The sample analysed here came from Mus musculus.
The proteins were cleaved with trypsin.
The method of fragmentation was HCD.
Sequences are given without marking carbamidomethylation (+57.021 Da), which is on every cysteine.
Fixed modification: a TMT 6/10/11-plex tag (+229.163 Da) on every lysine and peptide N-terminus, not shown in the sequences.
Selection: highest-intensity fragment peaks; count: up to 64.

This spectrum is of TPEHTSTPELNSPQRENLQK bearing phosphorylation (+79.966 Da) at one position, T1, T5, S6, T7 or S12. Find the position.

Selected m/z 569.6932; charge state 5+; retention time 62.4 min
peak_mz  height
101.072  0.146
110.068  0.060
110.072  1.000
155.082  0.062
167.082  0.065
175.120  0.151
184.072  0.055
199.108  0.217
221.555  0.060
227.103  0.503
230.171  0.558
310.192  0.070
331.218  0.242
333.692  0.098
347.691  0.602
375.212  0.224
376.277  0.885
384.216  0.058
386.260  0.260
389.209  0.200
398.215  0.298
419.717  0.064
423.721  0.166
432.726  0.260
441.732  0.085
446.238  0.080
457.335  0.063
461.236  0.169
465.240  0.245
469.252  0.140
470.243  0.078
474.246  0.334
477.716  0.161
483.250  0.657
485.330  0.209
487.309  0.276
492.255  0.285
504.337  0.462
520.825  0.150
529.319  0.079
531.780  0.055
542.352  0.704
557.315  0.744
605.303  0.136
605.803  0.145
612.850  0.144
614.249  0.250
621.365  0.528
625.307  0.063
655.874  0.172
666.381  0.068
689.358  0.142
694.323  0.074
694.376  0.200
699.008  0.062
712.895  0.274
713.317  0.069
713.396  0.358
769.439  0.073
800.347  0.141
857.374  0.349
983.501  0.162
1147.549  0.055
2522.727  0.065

Modification site S12, peptide TPEHTSTPELNS[Phospho]PQRENLQK. b7^2+ at 492.255, b9^2+ at 605.303 and b7 at 983.501: consistent with S12, not with T7. Evidence: b7^2+ at 492.255, b9^2+ at 605.303 and b7 at 983.501. Fits S12. Does not fit S6. Compatible with b5^2+ at 398.215, b7^2+ at 492.255 and b7 at 983.501: S12. Not compatible: T5.

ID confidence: 0.99
Assigned peaks: 101.072 imm Q | 110.072 imm H | 199.108 int TP | 227.103 int PE | 230.171 tag ion | 331.218 b1 | 347.691 b4^2+ | 376.277 y1 | 389.209 b5-H2O^2+ | 398.215 b5^2+ | 432.726 b6-H2O^2+ | 441.732 b6^2+ | 470.243 y9^3+ | 483.250 b7-H2O^2+ | 487.309 y2-NH3 | 492.255 b7^2+ | 504.337 y2 | 529.319 a3 | 531.780 b8-H2O^2+ | 557.315 b3 | 605.303 b9^2+ | 605.803 b9^2+ 13C | 612.850 y8-NH3^2+ | 621.365 y8^2+ | 625.307 int PQREN | 655.874 y9-H3PO4^2+ | 666.381 a4 | 694.376 b4 | 712.895 y10-H3PO4^2+ | 713.396 y10-H3PO4^2+ 13C | 769.439 y11-H3PO4^2+ | 983.501 b7